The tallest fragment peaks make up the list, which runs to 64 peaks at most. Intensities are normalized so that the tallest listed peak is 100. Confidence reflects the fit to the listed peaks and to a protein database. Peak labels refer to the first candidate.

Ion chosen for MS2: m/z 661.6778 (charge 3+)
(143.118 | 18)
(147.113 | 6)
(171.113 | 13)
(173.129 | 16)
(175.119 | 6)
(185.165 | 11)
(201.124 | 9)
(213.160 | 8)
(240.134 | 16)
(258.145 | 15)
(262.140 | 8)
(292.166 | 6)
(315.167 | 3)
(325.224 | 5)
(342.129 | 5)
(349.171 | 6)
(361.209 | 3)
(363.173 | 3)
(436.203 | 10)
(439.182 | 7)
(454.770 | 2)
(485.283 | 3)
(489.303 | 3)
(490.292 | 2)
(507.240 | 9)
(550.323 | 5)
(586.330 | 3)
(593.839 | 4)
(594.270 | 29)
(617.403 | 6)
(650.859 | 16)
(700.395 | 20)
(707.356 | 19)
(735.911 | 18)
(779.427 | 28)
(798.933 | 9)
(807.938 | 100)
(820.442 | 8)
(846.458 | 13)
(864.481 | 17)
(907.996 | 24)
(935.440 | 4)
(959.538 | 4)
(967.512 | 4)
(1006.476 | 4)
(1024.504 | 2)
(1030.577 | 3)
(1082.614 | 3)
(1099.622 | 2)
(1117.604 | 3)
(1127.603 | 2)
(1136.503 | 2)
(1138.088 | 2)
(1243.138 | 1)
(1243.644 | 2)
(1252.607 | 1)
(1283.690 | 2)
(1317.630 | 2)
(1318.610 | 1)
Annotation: 147.113 = y1, 262.140 = y2, 361.209 = y3, 489.303 = y4, 846.458 = y7, 935.440 = b9-H2O, 959.538 = y8, 1006.476 = b10-H2O, 1030.577 = y9, 1117.604 = y10, 1252.607 = b12
Suggested sequence: VDGHSWALSAIDELKVDK, fairly confident
Modifications: none | Molecular formula: C88H139N23O29 | Calculated mass: 1982.0109 Da | Mass error: +0.3 ppm | Share of listed intensity explained: 9% | Bonds covered: 9 of 17 | From protein: Nuclear pore complex protein Nup155 (Nup155, Q99P88) | Residues: 454-471 | Organism: Mus musculus | Order taken from the database: V1-L8, E13-L14
Further peaks fit a co-eluting peptide: VLYKLPGHAGSINEVAFHPDEPIILSASSDK, 5+, precursor 661.75. Ions: 213.160 = b2, 349.171 = y3, 436.203 = y4, 507.240 = y5, 594.270 = y6, 617.403 = b5, 707.356 = y7, 820.442 = y8

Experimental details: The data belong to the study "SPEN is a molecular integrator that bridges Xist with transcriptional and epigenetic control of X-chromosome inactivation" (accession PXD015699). The sample was sourced from Mus musculus. Recorded for this sample: material: nuclear extract; extract: GFP-trap immunoprecipitate. Proteins were digested with trypsin. Which instrument and fragmentation? Q Exactive HF-X and HCD.